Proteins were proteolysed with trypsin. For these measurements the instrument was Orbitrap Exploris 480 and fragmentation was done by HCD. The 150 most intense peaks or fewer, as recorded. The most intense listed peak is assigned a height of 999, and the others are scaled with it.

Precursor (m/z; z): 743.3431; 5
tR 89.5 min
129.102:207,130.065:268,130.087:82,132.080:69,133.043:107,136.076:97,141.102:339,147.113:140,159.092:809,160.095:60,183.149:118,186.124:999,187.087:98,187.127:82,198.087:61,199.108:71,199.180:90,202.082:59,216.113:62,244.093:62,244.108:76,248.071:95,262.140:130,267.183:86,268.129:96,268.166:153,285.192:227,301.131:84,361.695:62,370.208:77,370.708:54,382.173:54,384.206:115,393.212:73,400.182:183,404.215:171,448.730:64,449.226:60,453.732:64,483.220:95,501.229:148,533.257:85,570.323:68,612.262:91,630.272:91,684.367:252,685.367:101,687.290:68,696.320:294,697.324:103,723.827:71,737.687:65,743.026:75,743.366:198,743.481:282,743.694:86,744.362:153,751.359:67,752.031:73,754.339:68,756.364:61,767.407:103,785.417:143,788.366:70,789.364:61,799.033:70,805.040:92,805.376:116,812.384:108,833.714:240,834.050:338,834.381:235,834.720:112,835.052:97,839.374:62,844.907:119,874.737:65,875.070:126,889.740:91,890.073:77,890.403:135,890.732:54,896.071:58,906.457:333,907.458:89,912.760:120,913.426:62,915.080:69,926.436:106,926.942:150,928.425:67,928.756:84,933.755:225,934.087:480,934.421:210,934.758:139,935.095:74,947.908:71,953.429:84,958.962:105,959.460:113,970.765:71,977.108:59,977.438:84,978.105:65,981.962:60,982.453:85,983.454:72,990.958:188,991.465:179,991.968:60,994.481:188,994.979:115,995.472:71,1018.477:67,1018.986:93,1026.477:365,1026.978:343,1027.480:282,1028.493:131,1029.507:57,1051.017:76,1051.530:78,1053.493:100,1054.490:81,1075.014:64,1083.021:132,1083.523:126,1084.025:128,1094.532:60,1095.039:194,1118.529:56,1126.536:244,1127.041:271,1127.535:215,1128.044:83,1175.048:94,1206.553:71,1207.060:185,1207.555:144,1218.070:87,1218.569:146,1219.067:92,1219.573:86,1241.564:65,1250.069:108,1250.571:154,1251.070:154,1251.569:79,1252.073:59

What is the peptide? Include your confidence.
[Carbamidomethyl]-KVPTSNTEGGWSC[Carbamidomethyl]SLAEYIRHNDM[Oxidation]PIYEAADK
Probability correct: 85%

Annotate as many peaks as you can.
129.10 [y(1)-18], 130.09 [y(1)-17], 133.04 [C(cam) immonium], 136.08 [Y immonium], 147.11 [y(1)], 159.09 [W immonium], 160.10 [W immonium isotope], 186.12 [b(1)], 187.13 [b(1) isotope], 199.11 [internal-PT], 202.08 [internal-SN], 216.11 [internal-GW-28], 244.09 [internal-EGG], 244.11 [internal-GW], 248.07 [internal-SC[Carbamidomethyl]], 262.14 [y(2)], 267.18 [b(2)-18], 268.17 [b(2)-17], 285.19 [b(2)], 301.13 [internal-GGW], 384.21 [b(7)-18^2], 393.21 [b(7)^2], 400.18 [internal-PTSN], 404.22 [y(4)], 448.73 [b(8)-18^2], 453.73 [y(8)^2], 501.23 [internal-PTSNT], 533.26 [y(5)], 570.32 [b(5)], 630.27 [internal-PTSNTE], 684.37 [b(6)], 685.37 [b(6) isotope], 696.32 [y(6)], 697.32 [y(6) isotope], 751.36 [y(19)^3], 756.36 [y(13)-64^2], 767.41 [b(7)-18], 785.42 [b(7)], 788.37 [y(13)^2], 833.71 [y(21)^3], 834.05 [y(21)^3 isotope], 834.38 [y(21)^3 2nd isotope], 834.72 [y(21)^3 3rd isotope], 844.91 [y(14)^2], 906.46 [y(8)], 907.46 [y(8) isotope], 926.44 [y(15)^2], 926.94 [y(15)^2 isotope], 933.76 [y(24)^3], 934.09 [y(24)^3 isotope], 934.42 [y(24)^3 2nd isotope], 934.76 [y(24)^3 3rd isotope], 958.96 [y(16)-64^2], 959.46 [y(16)-64^2 isotope], 981.96 [y(16)-18^2], 982.45 [y(16)-17^2], 990.96 [y(16)^2], 991.47 [y(16)^2 isotope], 991.97 [y(16)^2 2nd isotope], 994.48 [y(17)-64^2], 994.98 [y(17)-64^2 isotope], 995.47 [y(17)-64^2 2nd isotope], 1026.48 [y(17)^2], 1026.98 [y(17)^2 isotope], 1027.48 [y(17)^2 2nd isotope], 1051.02 [y(18)-64^2], 1053.49 [y(9)], 1054.49 [y(9) isotope], 1083.02 [y(18)^2], 1083.52 [y(18)^2 isotope], 1084.03 [y(18)^2 2nd isotope], 1094.53 [y(19)-64^2], 1126.54 [y(19)^2], 1127.04 [y(19)^2 isotope], 1127.54 [y(19)^2 2nd isotope], 1128.04 [y(19)^2 3rd isotope], 1206.55 [y(20)^2], 1207.06 [y(20)^2 isotope], 1207.56 [y(20)^2 2nd isotope], 1218.07 [y(21)-64^2], 1218.57 [y(11)-64], 1219.57 [y(11)-64 isotope], 1241.56 [y(21)-17^2], 1250.07 [y(21)^2], 1250.57 [y(21)^2 isotope], 1251.07 [y(21)^2 2nd isotope], 1251.57 [y(21)^2 3rd isotope]

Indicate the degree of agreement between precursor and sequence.
Theoretical m/z 743.3459; mass error -3.8 ppm.

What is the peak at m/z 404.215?
At m/z 404.215 the ion is y(4), which denotes the last 4 residues (AADK), charge 1+.

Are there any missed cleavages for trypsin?
After K1 and R20; 2 in total.

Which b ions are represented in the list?
b1, b2, b5, b6 and b7.